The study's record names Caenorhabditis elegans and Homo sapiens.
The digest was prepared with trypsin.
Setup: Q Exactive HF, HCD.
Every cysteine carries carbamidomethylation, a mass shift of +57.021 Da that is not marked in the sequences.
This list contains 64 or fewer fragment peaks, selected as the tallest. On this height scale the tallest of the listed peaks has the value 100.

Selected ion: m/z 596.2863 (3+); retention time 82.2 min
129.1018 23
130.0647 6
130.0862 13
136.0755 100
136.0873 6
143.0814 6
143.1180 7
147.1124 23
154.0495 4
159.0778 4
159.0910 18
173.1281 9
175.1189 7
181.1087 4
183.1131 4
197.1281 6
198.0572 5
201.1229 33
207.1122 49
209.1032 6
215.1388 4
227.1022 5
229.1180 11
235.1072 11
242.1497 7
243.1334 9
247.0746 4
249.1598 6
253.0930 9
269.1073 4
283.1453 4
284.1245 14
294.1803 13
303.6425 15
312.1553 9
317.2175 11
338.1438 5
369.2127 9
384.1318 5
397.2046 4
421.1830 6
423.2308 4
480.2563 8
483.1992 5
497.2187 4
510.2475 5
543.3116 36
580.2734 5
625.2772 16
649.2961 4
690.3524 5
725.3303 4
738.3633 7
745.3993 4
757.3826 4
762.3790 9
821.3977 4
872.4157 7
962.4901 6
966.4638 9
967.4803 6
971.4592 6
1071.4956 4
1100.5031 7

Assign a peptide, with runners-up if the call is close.
#1 AAVMHDILDMM[+15.9949]PEGIK	95%
#2 AAVMHDILDM[+15.9949]MPEGIK	5%
The peaks do not settle the modification site.

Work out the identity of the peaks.
129.1018  y1-H2O
130.0862  y1-NH3
143.0814  b2
147.1124  y1
242.1497  b3
284.1245  internal PEG
317.2175  y3
384.1318  internal MHD
397.2046  internal PEGI
483.1992  internal VMHD
497.2187  internal MHDI
510.2475  b5
543.3116  y5
625.2772  b6
690.3524  y6
738.3633  b7
821.3977  y7
872.4157  y8-CH4SO
966.4638  b9

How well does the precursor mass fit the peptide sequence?
-5.2 ppm, based on a calculated m/z of 596.2894.